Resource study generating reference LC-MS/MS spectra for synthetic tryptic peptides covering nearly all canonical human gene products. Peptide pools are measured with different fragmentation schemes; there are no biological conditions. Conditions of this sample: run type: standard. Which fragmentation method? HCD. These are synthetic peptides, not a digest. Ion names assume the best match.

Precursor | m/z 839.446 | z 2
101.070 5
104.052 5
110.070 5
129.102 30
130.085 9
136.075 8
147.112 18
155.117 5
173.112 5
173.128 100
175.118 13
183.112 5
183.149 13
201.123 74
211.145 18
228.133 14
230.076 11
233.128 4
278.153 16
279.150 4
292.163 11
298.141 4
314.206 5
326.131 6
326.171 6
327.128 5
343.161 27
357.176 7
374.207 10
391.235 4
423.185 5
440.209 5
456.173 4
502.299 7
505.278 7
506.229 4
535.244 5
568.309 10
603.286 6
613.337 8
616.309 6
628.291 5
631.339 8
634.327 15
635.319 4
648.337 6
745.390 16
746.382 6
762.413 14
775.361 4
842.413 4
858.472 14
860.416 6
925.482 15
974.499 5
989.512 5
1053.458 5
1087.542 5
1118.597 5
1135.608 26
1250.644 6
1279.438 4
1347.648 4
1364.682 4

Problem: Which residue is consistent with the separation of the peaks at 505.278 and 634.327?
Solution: With a residue mass of 129.043, glutamate (E) matches the gap of 129.049.

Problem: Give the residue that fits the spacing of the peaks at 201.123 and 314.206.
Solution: The match is leucine or isoleucine (L/I): gap 113.083, residue mass 113.084.

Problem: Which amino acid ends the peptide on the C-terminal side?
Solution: The residue is lysine (K).

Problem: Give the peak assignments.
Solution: 147.11 y1 | 278.15 y2 | 391.24 y3 | 505.28 y4 | 634.33 y5 | 762.41 y6 | 925.48 y7 | 1135.61 y9 | 568.31 y9++ | 1250.64 y10 | 1364.68 y11 | 201.12 b2 | 314.21 b3 | 129.10 y1-H2O | 130.09 y1-NH3 | 374.21 y3-NH3 | 616.31 y5-H2O | 745.39 y6-NH3 | 1118.60 y9-NH3 | 1347.65 y11-NH3 | 183.11 b2-H2O | 635.32 b11-H2O++ | 173.13 a2 | 183.15 internal PL-CO | 211.15 internal PL | 228.13 internal IN | 230.08 internal ND | 292.16 internal YK | 326.17 internal DPL | 327.13 internal NDP | 343.16 internal IND | 357.18 internal ENI | 440.21 internal INDP | 502.30 internal PLYK | 631.34 internal PLYKE | 104.05 Imm-M | 136.08 Imm-Y

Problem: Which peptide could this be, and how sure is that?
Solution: TVINDPLYKENIMK (0.99)

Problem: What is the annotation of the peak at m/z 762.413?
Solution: m/z 762.413 is y6: the last 6 residues (KENIMK), charge 1+.

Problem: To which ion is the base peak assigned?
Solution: What appears at m/z 173.128 is a2, namely the first 2 residues (TV), charge 1+, minus CO.

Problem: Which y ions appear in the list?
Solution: y1, y2, y3, y4, y5, y6, y7, y9, y10 and y11.